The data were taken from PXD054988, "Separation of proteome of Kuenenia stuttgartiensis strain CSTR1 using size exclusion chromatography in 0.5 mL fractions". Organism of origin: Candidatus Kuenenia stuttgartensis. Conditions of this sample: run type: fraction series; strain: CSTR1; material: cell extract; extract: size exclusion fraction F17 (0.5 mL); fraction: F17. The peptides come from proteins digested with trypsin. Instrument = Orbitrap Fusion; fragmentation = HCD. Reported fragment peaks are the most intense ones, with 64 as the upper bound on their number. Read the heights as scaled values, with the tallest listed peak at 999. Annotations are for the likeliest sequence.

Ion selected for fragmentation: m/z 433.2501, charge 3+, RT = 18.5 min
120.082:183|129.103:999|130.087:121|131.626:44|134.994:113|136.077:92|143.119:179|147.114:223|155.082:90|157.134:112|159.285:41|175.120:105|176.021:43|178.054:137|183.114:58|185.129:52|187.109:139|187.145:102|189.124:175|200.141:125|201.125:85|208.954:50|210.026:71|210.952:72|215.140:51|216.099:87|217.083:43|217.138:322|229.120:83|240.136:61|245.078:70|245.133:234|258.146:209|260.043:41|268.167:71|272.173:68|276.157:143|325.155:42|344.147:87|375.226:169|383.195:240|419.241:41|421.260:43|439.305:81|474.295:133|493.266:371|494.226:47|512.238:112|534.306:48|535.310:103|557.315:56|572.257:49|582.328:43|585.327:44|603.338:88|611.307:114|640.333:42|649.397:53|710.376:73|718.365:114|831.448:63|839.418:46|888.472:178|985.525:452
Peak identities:
147.114	y(1) +K
276.157	y(2) +E
375.226	y(3) +V
474.295	y(4) +V
603.338	y(5) +E
718.365	y(6) +D
831.448	y(7) +L
888.472	y(8) +G
985.525	y(9) +P
493.266	y(9)²⁺
557.315	y(10)²⁺ +K
185.129	b(2) +LA
129.103	y(1)-H2O
130.087	y(1)-NH3
258.146	y(2)-H2O
585.327	y(5)-H2O
157.134	a(2)
268.167	internal PGL
344.147	internal DEV
383.195	internal PGLD
512.238	internal PGLDE
611.307	internal PGLDEV
Likeliest peptide: LAKPGLDEVVEK (confidence 99%)
Modified residues: none
Formula: C58H100N14O19
Precursor error: -0.3 ppm
Explained intensity: 53%
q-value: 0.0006
Termini: one end was not made by the enzyme